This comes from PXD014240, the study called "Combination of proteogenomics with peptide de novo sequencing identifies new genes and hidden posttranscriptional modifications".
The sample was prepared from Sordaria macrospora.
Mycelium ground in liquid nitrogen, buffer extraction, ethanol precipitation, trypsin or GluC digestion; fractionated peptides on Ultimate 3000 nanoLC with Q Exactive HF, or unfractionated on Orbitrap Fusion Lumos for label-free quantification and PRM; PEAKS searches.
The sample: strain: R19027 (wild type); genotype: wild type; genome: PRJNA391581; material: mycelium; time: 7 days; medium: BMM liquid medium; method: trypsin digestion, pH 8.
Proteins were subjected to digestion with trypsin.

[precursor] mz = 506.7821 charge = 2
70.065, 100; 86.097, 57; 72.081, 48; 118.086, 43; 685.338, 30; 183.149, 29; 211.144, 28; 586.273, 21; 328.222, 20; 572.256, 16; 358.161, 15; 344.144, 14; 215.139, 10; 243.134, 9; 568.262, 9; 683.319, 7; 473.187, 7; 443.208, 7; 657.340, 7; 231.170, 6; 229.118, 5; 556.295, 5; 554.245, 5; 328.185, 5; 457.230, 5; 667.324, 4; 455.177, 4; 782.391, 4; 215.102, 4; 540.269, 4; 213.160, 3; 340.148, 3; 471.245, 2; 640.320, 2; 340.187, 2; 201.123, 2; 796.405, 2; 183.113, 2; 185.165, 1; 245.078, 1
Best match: LEDLDVPIV, very high
Calculated mass: 1011.5488 Da
Labelled peaks: 70.07 Imm-P; 72.08 Imm-V; 86.10 Imm-L/I; 118.09 y(1); 183.15 int. PI-CO; 201.12 int. DL-CO; 211.14 int. PI; 213.16 y(2)-H2O; 215.10 int. DV; 215.14 a(2); 229.12 int. DL; 231.17 y(2); 243.13 b(2); 245.08 int. ED; 328.19 int. LDV; 328.22 y(3); 340.15 b(3)-H2O; 344.14 int. DLD; 358.16 b(3); 471.25 b(4); 473.19 int. EDLD; 568.26 b(5)-H2O; 586.27 b(5); 657.34 a(6); 667.32 b(6)-H2O; 685.34 b(6); 782.39 b(7)